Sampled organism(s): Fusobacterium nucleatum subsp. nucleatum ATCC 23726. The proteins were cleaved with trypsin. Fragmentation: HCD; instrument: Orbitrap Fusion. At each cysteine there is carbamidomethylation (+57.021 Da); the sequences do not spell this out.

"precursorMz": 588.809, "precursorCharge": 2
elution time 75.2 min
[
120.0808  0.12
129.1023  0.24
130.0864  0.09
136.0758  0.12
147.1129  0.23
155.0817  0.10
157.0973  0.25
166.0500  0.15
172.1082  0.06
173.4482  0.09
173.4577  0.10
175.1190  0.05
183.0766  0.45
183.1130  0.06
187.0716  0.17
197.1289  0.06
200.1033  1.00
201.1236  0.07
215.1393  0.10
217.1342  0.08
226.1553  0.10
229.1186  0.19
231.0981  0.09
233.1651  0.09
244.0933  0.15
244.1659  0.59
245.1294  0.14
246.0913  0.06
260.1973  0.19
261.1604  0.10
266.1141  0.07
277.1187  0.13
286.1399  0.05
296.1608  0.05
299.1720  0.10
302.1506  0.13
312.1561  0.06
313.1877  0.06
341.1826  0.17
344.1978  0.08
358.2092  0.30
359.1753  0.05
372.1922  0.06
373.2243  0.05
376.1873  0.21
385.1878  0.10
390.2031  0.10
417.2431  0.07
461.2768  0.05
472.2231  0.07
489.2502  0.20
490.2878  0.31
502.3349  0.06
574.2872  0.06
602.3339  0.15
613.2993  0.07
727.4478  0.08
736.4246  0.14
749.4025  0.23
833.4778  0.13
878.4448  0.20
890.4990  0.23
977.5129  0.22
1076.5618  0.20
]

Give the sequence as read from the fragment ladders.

Precursor m/z 588.809, charge 2+, neutral mass 1175.603 Da.

y series, C-terminal end first, starting from the mass of water plus a proton (19.018):
y1 147.1129: +128.0951 = K
y2 244.1659: +97.0530 = P
y3 358.2092: +114.0433 = N
y4 489.2502: +131.0410 = M
y5 602.3339: +113.0837 = L/I
y6 749.4025: +147.0686 = F
y7 878.4448: +129.0423 = E
y8 977.5129: +99.0681 = V
Taking the last y ion from MH+ leaves 199.10 = a gap that may be A + Q (this step gives no order)

b ions: N-terminus first, starting mass one proton (1.007):
b2 200.1033: +199.0960 = a gap that may be A + Q (this step gives no order)
b3 299.1720: +99.0687 = V

The steps fix [gap 199.0960]VEFLMNPK, where a mass stands for residues that they leave open. Each L may be isoleucine.

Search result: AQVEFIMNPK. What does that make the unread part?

- AQ: calculated 199.096, observed 199.0960
Its calculated mass is 1175.601 Da, and the precursor gives 1175.603.

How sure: 99%
Assigned peaks:
- 120.0808: immonium F
- 129.1023: y1-H2O
- 130.0864: y1-NH3
- 147.1129: y1
- 172.1082: a2
- 183.0766: b2-NH3
- 200.1033: b2
- 201.1236: int(VE-CO)
- 226.1553: y2-H2O
- 229.1186: int(VE)
- 233.1651: int(FI-CO)
- 244.1659: y2
- 246.0913: int(MN)
- 261.1604: int(FI)
- 277.1187: int(EF)
- 299.1720: b3
- 341.1826: y3-NH3
- 358.2092: y3
- 359.1753: int(IMN)
- 372.1922: int(EFI-H2O)
- 376.1873: int(VEF)
- 390.2031: int(EFI)
- 472.2231: y4-NH3
- 489.2502: y4
- 602.3339: y5
- 749.4025: y6
- 878.4448: y7
- 977.5129: y8